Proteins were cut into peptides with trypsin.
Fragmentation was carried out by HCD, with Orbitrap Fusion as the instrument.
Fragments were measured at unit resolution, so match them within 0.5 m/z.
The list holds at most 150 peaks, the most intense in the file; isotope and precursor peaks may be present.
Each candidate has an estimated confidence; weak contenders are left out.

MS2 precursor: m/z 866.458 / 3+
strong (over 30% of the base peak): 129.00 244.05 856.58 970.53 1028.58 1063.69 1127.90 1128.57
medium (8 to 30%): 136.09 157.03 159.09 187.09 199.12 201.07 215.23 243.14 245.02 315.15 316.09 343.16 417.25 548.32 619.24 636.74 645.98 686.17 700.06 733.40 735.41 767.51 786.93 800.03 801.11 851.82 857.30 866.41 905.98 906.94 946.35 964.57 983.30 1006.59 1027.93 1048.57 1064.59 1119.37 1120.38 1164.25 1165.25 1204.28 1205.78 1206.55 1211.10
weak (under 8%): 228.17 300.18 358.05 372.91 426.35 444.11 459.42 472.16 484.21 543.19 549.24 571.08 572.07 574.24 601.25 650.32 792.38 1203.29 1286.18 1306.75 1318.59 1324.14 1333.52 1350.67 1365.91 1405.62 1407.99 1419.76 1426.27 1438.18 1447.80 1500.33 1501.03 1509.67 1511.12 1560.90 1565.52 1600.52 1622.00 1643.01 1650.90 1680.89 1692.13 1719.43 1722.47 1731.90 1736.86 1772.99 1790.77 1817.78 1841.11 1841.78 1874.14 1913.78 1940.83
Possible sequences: {"DAGVEADEVLEVVMVGGSTRVPLVR": 0.99}
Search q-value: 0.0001 | Order not shown by the fragments: D1-A2, V15-V21, P22-R25
Ions assigned: 157.03 is y(1)-H2O; 159.09 is a(2); 187.09 is b(2); 244.05 is b(3); 315.15 is a(4); 343.16 is b(4); 472.16 is b(5); 484.21 is y(4); 543.19 is b(6); 571.08 is y(11) 2+; 636.74 is y(12) 2+; 686.17 is y(13) 2+; 735.41 is y(14) 2+; 800.03 is y(15) 2+; 856.58 is y(16) 2+; 905.98 is y(17) 2+; 970.53 is y(18) 2+; 1027.93 is y(19) 2+; 1048.57 is b(21)-H2O 2+; 1063.69 is y(20) 2+; 1127.90 is y(21) 2+; 1203.29 is b(24)-H2O 2+; 1206.55 is y(23) 2+